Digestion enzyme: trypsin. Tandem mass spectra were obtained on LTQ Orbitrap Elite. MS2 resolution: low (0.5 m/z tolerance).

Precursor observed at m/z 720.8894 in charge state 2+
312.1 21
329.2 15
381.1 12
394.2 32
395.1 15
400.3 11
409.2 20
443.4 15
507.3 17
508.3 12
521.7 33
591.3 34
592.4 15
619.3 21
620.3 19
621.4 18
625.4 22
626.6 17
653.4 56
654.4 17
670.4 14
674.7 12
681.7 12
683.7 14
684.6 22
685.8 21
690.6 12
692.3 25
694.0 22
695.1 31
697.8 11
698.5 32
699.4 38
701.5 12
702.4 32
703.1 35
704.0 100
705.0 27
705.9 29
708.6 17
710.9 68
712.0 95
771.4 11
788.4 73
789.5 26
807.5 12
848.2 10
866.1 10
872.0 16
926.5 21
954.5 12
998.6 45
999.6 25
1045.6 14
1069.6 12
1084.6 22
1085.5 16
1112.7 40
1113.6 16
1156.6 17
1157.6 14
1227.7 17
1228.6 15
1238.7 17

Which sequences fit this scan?
(cam)-RASAPLPGFSAPGR (highly likely, 85%)

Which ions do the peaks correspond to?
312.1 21 y3-17
329.2 15 y3
381.1 12 unassigned
394.2 32 unassigned
395.1 15 unassigned
400.3 11 y4
409.2 20 unassigned
443.4 15 b4
507.3 17 unassigned
508.3 12 unassigned
521.7 33 unassigned
591.3 34 unassigned
592.4 15 unassigned
619.3 21 unassigned
620.3 19 unassigned
621.4 18 unassigned
625.4 22 a6
626.6 17 unassigned
653.4 56 b6
654.4 17 b6 13C
670.4 14 unassigned
674.7 12 unassigned
681.7 12 unassigned
683.7 14 unassigned
684.6 22 unassigned
685.8 21 unassigned
690.6 12 unassigned
692.3 25 unassigned
694.0 22 unassigned
695.1 31 unassigned
697.8 11 unassigned
698.5 32 unassigned
699.4 38 unassigned
701.5 12 unassigned
702.4 32 unassigned
703.1 35 unassigned
704.0 100 unassigned
705.0 27 unassigned
705.9 29 unassigned
708.6 17 unassigned
710.9 68 unassigned
712.0 95 precursor-18(2+)
771.4 11 y8-17
788.4 73 y8
789.5 26 unassigned
807.5 12 b8
848.2 10 unassigned
866.1 10 unassigned
872.0 16 unassigned
926.5 21 unassigned
954.5 12 b9
998.6 45 y10
999.6 25 y10 13C
1045.6 14 unassigned
1069.6 12 y11
1084.6 22 unassigned
1085.5 16 unassigned
1112.7 40 b11
1113.6 16 b11 13C
1156.6 17 y12
1157.6 14 y12 13C
1227.7 17 y13
1228.6 15 y13 13C
1238.7 17 unassigned

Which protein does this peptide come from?
Heat shock protein beta-6 (Hspb6, Q5EBG6), residues 14 to 27.

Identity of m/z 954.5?
Assignment for m/z 954.5: b9, i.e. the first 9 residues (RASAPLPGF), charge 1+.